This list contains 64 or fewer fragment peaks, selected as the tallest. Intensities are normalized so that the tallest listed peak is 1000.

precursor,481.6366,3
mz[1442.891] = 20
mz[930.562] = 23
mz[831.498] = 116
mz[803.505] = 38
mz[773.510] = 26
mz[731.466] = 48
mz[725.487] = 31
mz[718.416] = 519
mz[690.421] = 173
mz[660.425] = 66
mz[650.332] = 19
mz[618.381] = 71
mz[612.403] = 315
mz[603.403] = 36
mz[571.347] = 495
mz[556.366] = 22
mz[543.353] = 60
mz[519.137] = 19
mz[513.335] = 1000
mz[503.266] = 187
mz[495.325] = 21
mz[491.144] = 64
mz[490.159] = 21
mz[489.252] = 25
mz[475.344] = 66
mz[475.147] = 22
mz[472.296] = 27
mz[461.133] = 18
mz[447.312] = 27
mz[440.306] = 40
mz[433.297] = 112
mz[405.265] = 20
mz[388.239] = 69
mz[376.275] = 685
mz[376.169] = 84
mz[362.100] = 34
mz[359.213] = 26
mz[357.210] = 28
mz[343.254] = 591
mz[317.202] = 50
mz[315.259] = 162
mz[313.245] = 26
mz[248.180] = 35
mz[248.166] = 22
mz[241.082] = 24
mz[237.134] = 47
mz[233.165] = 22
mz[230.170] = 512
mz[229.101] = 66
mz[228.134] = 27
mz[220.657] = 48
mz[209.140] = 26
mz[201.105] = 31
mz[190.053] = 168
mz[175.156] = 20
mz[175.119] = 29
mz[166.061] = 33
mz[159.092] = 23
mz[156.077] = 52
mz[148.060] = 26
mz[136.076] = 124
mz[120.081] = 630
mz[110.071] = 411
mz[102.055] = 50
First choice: (tmt)-IPMFIVHK(tmt), 99%
Formula: C64[13C]8H117N13[15N]2O13S
Calculated monoisotopic mass: 1441.8885 Da
Matched intensity: 77%
Bond coverage: 7 of 7
Organism: Homo sapiens
Precursor neutral mass: 1441.888 Da
Order not shown by the fragments: none
Ion assignments: 376.275 [y1 +K(tmt)]; 513.335 [y2 +H]; 612.403 [y3 +V]; 725.487 [y4 +I]; 343.254 [b1 +(tmt)-I]; 440.306 [b2 +P]; 571.347 [b3 +M]; 718.416 [b4 +F]; 831.498 [b5 +I]; 930.562 [b6 +V]; 495.325 [y2-H2O]; 315.259 [a1]; 543.353 [a3]; 690.421 [a4]; 803.505 [a5]; 1442.891 [parent]; 201.105 [internal PM-CO]; 209.140 [internal VH-CO]; 229.101 [internal PM]; 237.134 [internal VH]; 376.169 [internal PMF]; 489.252 [internal PMFI]; 110.071 [imm H]; 120.081 [imm F]; 230.170 [whole tag]

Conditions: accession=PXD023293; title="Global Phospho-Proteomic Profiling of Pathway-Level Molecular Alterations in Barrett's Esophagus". The origin of the sample is Homo sapiens. Biopsies lysed in 8 M urea, homogenized, reduced/alkylated, trypsin digested, TMT-11plex labelled and pooled; offline reverse-phase fractionation (discovery cohort); TiO2 phosphopeptide enrichment; Easy nLC 1200 nanoflow LC on Q Exactive HF-X, HCD; MaxQuant search. Sample details: material: esophageal biopsy; multiplexed: Barrett's esophagus, paired adjacent normal and non-Barrett's control biopsies. Digest: trypsin. The instrument was Q Exactive HF-X. Where isotope peaks gave a fragment's charge, it was converted to its singly charged m/z.